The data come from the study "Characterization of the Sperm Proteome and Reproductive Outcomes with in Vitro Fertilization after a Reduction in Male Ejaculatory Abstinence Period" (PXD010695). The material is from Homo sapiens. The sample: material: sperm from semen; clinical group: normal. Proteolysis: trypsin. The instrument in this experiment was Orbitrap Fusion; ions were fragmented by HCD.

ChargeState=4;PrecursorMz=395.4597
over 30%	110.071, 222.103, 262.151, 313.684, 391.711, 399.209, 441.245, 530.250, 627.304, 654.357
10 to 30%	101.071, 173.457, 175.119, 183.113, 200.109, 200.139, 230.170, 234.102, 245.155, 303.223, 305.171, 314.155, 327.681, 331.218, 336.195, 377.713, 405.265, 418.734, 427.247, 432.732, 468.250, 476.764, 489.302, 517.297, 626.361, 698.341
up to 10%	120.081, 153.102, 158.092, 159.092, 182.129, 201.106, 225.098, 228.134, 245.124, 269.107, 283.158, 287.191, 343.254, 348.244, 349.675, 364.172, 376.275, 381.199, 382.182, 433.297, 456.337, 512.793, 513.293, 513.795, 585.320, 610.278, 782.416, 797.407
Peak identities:
ion	m/z
y1+	175.119
y2+	262.151
y3+	399.209
y3++	200.109
y4+	530.250
y5+	627.304
y5++	314.155
y6+	698.341
y6++	349.675
y7+	797.407
b1+	331.218
b2+	517.297
b3+	654.357
b3++	327.681
b4+	782.416
b4++	391.711
b5++	441.245
b6++	476.764
y1-NH3+	158.092
y2-NH3+	245.124
y3-H2O+	381.199
y3-NH3+	382.182
y5-NH3+	610.278
b5-NH3++	432.732
b6-NH3++	468.250
a1+	303.223
a2+	489.302
a3+	626.361
internal-QV-CO	200.139
internal-HS	225.098
internal-QV	228.134
internal-MH	269.107
imm Q	101.071
imm H	110.071
imm W	159.092
whole tag	230.170
Candidate: [TMT6plex]-TWHQVAPMHSR - 0.99
PTMs: a TMT 6/10/11-plex tag on the N-terminus | Elemental formula: C67[13C]4H108N21[15N]O17S | Calculated monoisotopic mass: 1577.8088 Da | Error: +0.6 ppm | Backbone bonds with an ion: 10 of 10 | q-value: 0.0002 | Observed mass: 1577.810 Da | Residues the ladder does not order: none